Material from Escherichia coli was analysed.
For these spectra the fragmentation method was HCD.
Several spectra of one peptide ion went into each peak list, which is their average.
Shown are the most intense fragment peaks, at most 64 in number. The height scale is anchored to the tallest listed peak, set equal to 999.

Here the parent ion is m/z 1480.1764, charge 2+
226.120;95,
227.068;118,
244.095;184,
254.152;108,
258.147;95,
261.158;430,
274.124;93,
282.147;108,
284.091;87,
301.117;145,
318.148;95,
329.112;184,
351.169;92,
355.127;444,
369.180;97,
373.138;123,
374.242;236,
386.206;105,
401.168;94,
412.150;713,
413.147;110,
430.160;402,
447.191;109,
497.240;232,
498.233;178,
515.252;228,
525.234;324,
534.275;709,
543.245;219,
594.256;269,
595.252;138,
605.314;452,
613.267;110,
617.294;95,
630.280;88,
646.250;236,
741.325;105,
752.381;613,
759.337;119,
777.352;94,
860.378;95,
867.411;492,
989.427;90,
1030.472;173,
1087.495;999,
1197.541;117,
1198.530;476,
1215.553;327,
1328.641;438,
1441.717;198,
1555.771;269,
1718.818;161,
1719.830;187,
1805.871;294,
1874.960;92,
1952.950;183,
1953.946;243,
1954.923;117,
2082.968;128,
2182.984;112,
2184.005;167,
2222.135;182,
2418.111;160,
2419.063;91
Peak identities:
m/z 261.158: y2+ +NK
m/z 374.242: y3+ +L
m/z 534.275: y4+ +C[Carbamidomethyl]
m/z 605.314: y5+ +A
m/z 752.381: y6+ +F
m/z 867.411: y7+ +D
m/z 1030.472: y8+ +Y
m/z 1087.495: y9+ +G
m/z 1215.553: y10+ +Q
m/z 1328.641: y11+ +L
m/z 1441.717: y12+ +L
m/z 1555.771: y13+ +N
m/z 1718.818: y14+ +Y
m/z 1805.871: y15+ +S
m/z 1952.950: y16+ +F
m/z 373.138: b3+ +EDQ
m/z 430.160: b4+ +G
m/z 543.245: b5+ +I
m/z 630.280: b6+ +S
m/z 777.352: b7+ +F
m/z 1197.541: y10-H2O+
m/z 1198.530: y10-NH3+
m/z 227.068: b2-H2O+
m/z 355.127: b3-H2O+
m/z 412.150: b4-H2O+
m/z 525.234: b5-H2O+
m/z 759.337: b7-H2O+
m/z 860.378: b8-H2O+
m/z 989.427: b9-H2O+
m/z 515.252: a5+
m/z 244.095: internal DQ
m/z 258.147: internal GIS
m/z 274.124: internal C[Carbamidomethyl]L
m/z 301.117: internal DQG
m/z 386.206: internal QGIS
m/z 413.147: b4-H2O+ isotope
m/z 1719.830: y14+ isotope
m/z 1953.946: y16+ isotope
m/z 1954.923: y16+ 2nd isotope
Rank 1: EDQGISFTEFSYNLLQGYDFAC[Carbamidomethyl]LNK 0.99
Bond coverage: 20 of 24
Species: Escherichia coli
Stretches of unproven order: E1-Q3, T8-E9, N24-K25